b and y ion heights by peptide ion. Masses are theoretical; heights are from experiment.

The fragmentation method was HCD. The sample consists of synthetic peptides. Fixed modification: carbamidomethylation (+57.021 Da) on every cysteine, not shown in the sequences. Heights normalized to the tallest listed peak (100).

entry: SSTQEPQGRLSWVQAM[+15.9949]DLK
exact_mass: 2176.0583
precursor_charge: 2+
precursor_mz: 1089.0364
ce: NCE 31
mz_values: [147.113,175.071,260.197,375.224,522.259,533.220,593.296,721.355,820.423,822.930,951.481,1084.538,1171.570,1357.650,1456.718,1584.776,1655.814]
intensity_values: [14,6,100,33,15,28,36,34,10,74,8,12,14,27,41,13,11]
label: ["y1","b2","y2","y3","y4","b5","y5","y6","y7","y14++","y16++","b10","b11","b12","b13","b14","b15"]

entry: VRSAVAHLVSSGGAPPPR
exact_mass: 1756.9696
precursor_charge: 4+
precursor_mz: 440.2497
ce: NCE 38
mz_values: [175.119,185.116,233.642,256.177,272.172,361.209,369.224,414.246,417.751,466.277,467.285,510.801,513.314,537.314,554.317,582.828,584.352,611.339,721.410,834.494,933.563]
intensity_values: [23,5,28,1,16,100,56,2,40,58,25,5,5,2,1,2,55,5,27,5,1]
label: ["y1","y3++","y4++","b2","y2","b7++","y3","b4","b8++","y4","b9++","b10++","b5","y5","b11++","b12++","b6","b13++","b7","b8","b9"]

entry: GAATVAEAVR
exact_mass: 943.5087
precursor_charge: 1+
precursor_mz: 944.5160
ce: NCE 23
mz_values: [175.119,345.224,600.299,671.336,770.404]
intensity_values: [86,100,27,39,28]
label: ["y1","y3","b7","b8","b9"]

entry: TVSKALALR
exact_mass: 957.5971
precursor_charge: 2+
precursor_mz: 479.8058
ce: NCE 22
mz_values: [175.119,201.123,288.155,288.203,336.232,359.240,379.748,416.250,429.282,472.324,487.287,543.361,600.372,671.456,758.488,784.493]
intensity_values: [8,34,9,2,6,8,100,2,7,17,5,36,3,11,72,4]
label: ["y1","b2","b3","y2","y6++","y3","y7++","b4","y8++","y4","b5","y5","b6","y6","y7","b8"]

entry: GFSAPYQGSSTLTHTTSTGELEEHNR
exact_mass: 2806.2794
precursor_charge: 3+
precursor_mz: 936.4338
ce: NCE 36
mz_values: [205.097,292.129,426.221,555.263,755.848,797.390,983.454,1028.980,1084.502,1171.534,1223.068,1272.582,1373.629,1510.688,1611.736]
intensity_values: [55,74,33,25,18,24,31,32,64,73,70,57,100,55,31]
label: ["b2","b3","y3","y4","y13++","y6","y8","y19++","y9","y10","y22++","y11","y12","y13","y14"]

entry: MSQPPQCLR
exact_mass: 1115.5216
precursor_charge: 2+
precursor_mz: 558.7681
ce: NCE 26
mz_values: [175.119,219.080,288.203,337.176,347.138,385.703,444.191,448.234,449.732,493.248,541.244,576.292,673.345,770.398,898.456,942.417,985.488]
intensity_values: [3,3,1,7,6,61,1,3,2,1,2,1,16,100,4,1,5]
label: ["y1","b2","y2","y5++","b3","y6++","b4","y3","y7++","y8++","b5","y4","y5","y6","y7","b8","y8"]